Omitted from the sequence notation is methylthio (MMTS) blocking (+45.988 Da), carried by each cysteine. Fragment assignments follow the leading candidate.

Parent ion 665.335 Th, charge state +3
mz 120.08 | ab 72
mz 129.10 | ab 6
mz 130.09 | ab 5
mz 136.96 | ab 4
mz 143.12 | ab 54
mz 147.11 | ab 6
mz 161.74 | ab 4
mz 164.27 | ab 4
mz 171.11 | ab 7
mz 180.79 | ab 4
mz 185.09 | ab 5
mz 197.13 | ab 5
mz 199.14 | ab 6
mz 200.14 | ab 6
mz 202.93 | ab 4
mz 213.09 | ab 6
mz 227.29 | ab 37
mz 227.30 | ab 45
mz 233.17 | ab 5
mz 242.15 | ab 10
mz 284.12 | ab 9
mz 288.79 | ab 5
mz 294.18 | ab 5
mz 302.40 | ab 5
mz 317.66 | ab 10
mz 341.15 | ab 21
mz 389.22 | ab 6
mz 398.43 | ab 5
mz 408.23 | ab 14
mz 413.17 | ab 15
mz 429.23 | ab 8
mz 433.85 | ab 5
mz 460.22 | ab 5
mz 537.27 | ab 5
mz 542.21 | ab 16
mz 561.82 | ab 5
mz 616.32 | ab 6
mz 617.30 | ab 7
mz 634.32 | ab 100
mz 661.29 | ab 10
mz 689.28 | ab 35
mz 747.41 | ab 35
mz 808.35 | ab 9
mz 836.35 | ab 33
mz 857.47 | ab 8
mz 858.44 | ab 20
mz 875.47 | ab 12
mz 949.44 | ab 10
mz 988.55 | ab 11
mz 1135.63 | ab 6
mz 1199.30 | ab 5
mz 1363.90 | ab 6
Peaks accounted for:
147.11: y1
294.18: y2
408.23: y3
537.27: y4
634.32: y5
317.66: y5^2+
747.41: y6
875.47: y7
988.55: y8
171.11: b2
129.10: y1-18
130.09: y1-17
616.32: y5-18
617.30: y5-17
858.44: y7-17
429.23: y7-18^2+
143.12: a2
185.09: internal PD-28
213.09: internal PD
242.15: internal LQ
284.12: internal PDA
341.15: internal PEN
389.22: internal FLQ
413.17: internal PDAE
542.21: internal PDAEE
689.28: internal PDAEEF
120.08: immonium F
Leading candidate: GIPDAEEFFLQLPENFK
Confidence in the match: 0.99
Modified residues: none | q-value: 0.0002 | Measured neutral mass: 1992.983 Da | Order taken from the database: G1-I2, P3-F9

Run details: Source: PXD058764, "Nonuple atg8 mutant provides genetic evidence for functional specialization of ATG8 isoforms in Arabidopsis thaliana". Sample origin: Arabidopsis thaliana. Sample details: strain: Col-0; material: seedlings, 7-day-old; extract: streptavidin pull-down of biotinylated proteins, on-bead trypsin digest. The proteins underwent trypsin digestion. MS instrument: Orbitrap Exploris 480 | fragmentation: HCD.